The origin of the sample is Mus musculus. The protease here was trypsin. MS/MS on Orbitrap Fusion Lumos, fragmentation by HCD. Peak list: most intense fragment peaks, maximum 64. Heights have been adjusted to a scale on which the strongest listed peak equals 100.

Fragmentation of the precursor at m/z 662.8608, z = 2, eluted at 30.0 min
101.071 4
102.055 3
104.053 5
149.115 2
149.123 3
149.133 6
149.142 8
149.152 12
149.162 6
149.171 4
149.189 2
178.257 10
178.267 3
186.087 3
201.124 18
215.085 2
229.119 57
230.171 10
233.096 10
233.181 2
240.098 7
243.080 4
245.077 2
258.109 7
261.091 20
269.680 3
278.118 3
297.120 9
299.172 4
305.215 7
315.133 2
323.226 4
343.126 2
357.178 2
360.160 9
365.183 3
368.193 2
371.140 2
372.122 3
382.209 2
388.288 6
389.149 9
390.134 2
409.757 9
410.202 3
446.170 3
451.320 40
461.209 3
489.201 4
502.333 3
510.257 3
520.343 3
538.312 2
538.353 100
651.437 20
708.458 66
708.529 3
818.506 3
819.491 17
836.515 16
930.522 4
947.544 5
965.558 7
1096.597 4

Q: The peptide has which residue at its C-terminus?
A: Lysine, i.e. K.

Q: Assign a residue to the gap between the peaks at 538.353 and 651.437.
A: Peak-to-peak difference 113.084; matches leucine or isoleucine (L/I), residue mass 113.084.

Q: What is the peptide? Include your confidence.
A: VEMEQGLSK(+304.21)
Certainty: near certain
Close rivals: n/a

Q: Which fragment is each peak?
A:
  101.07 imm. Q
  102.06 imm. E
  104.05 imm. M
  186.09 int. QG
  201.12 a(2)
  229.12 b(2)
  233.10 int. EM-CO
  240.10 int. EQ-H2O
  243.08 int. EM-H2O
  258.11 int. EQ
  261.09 int. EM
  297.12 int. EQG-H2O
  299.17 int. QGL
  305.22 tag ion
  315.13 int. EQG
  360.16 b(3)
  371.14 int. MEQ-H2O
  372.12 int. EME-H2O
  389.15 int. MEQ
  390.13 int. EME
  409.76 y(5)-H2O 2+
  446.17 int. MEQG
  451.32 y(1)
  461.21 a(4)
  489.20 b(4)
  520.34 y(2)-H2O
  538.35 y(2)
  651.44 y(3)
  708.46 y(4)
  818.51 y(5)-H2O
  819.49 y(5)-NH3
  836.52 y(5)
  947.54 y(6)-H2O
  965.56 y(6)
  1096.60 y(7)

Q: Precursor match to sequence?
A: The m/z calculates to 662.8587, so the error is +3.1 ppm.

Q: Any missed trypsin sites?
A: No missed cleavages.